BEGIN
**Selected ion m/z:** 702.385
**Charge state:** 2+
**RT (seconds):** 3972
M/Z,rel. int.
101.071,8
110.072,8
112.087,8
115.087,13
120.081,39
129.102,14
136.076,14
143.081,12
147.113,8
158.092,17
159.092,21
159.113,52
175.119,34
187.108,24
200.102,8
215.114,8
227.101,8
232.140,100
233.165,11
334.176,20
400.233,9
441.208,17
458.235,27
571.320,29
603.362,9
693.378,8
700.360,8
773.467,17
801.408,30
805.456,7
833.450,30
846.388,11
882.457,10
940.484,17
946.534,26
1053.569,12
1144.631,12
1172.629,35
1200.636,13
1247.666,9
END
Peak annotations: 175.119 y1 +R, 232.140 y2 +G, 458.235 y4 +PE, 571.320 y5 +L, 700.360 y6 +E, 801.408 y7 +T, 187.108 b2 +SV, 334.176 b3 +F, 603.362 b5 +LR, 833.450 b7 +TE, 946.534 b8 +L, 1172.629 b10 +PE, 158.092 y1-NH3, 215.114 y2-NH3, 441.208 y4-NH3, 940.484 y8-NH3, 1053.569 y9-NH3, 1200.636 y10-NH3, 159.113 a2, 805.456 a7, 1144.631 a10, 693.378 prec-H2O^2, 227.101 internal PE, 112.087 imm. R-NH3, 120.081 imm. F
Possible identities:
* SVFLRTELPEGR | 0.99
Modified residues: none
Chemical formula: C62H102N18O19
Bond coverage: 8 of 11
Source protein: Calpain-5 (Capn5, O08688)
Taxon: Mus musculus
Neutral mass: 1402.755 Da

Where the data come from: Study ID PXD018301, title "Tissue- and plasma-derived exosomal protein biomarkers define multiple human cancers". Species in the dataset: Homo sapiens and Mus musculus. Sample details: strain: Pan02 (pancreatic cancer cell line); material: exosomes from cell culture supernatant; extract: sequential ultracentrifugation, tryptic digest. Digestion was done with trypsin. Peptides were fragmented with HCD.